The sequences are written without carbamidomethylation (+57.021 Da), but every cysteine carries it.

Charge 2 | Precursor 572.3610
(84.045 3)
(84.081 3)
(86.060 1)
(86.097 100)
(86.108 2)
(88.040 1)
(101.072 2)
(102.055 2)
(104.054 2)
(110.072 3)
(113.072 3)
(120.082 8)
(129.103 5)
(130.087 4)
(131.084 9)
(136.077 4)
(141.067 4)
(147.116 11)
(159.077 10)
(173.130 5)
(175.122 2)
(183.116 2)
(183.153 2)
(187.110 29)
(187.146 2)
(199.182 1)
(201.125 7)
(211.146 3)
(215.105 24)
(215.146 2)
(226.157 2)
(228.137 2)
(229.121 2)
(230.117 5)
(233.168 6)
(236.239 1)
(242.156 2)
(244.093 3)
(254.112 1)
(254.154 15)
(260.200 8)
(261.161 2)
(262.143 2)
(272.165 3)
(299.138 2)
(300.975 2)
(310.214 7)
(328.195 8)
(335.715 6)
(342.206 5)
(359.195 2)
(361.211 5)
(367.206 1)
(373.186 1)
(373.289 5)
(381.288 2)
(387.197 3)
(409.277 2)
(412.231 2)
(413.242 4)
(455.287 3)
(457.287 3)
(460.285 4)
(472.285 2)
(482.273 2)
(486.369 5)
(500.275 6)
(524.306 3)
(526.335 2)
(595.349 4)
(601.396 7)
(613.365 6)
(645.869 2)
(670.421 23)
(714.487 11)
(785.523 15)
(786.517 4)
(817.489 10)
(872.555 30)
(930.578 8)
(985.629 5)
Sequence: GTLSALDILIK (confidence 99%)
Mods: none | Theoretical neutral mass: 1142.6911 Da | Mass error: +14.3 ppm | Matched intensity: 54% | Protein: Cullin-associated NEDD8-dissociated protein 1 (CAND1, Q86VP6) | Measured neutral mass: 1142.707 Da | Order not shown by the fragments: G1-T2
Interpreted peaks: Imm-L/I (86.10), y(8) (872.56), y(7) (785.52), b(3)-H2O (254.15), y(6) (714.49), y(1) (147.12), b(2) (159.08), a(2) (131.08), y(2) (260.20), int LS (201.13), y(5) (601.40), int LDI (342.21), y(3) (373.29), int LS-CO (173.13), y(9) (985.63), y(4) (486.37), y(1)-H2O (129.10), b(2)-H2O (141.07), int ALDI (413.24), y(1)-NH3 (130.09), Imm-K-NH3 (84.08), b(3) (272.17), int LS-H2O (183.12), b(4) (359.20), b(5)-H2O (412.23), int LD (229.12), Imm-D (88.04)

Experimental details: The sample derives from Homo sapiens. The sample: strain: HK-2; material: cells. Protein digestion was performed with trypsin. Tandem mass spectra were obtained on Q Exactive by means of HCD fragmentation.